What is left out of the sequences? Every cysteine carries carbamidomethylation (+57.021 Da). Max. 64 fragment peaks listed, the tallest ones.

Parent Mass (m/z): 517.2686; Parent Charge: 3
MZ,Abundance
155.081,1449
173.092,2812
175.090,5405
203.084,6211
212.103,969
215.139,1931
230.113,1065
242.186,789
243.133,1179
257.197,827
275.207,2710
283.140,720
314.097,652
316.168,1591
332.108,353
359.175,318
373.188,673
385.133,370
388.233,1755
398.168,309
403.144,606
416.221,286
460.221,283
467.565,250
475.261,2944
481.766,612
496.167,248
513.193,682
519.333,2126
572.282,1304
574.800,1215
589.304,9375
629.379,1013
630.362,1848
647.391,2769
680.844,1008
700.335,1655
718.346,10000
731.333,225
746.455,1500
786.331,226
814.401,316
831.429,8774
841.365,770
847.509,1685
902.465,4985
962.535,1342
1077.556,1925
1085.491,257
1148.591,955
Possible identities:
  ATQTADDTVQMIKK (99%)
Molecular formula: C64H112N18O24S; Monoisotopic mass: 1548.7818 Da; Explained intensity: 31%; Cleavages seen: 9 of 13; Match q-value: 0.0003; Order taken from the database: A1-T2, Q3-T4, M11-I12
Matched peaks: y2 (275.207), y4 (519.333), y5 (647.391), y6 (746.455), y7 (847.509), y8 (962.535), y8^2+ (481.766), y9 (1077.556), y10 (1148.591), y10^2+ (574.800), b2 (173.092), y2-H2O (257.197), y5-NH3 (630.362), y12-NH3^2+ (680.844), b2-H2O (155.081), b3-H2O (283.140), b8-H2O (786.331), internal DDT-H2O (314.097), internal DDT (332.108), internal VQM (359.175), internal QMI (373.188), internal TADD (403.144), internal TVQM (460.221)
Probable co-eluting peptide: MALENSGVGR [z=2] - b2 (203.084), b3 (316.168), y5 (475.261), y6 (589.304), y7 (718.346), y8 (831.429), y9 (902.465)

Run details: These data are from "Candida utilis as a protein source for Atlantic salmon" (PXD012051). Sample organism: Salmo salar. Experimental condition: material: blood plasma. Protein digestion was performed with trypsin. The mass spectrometer was Q Exactive.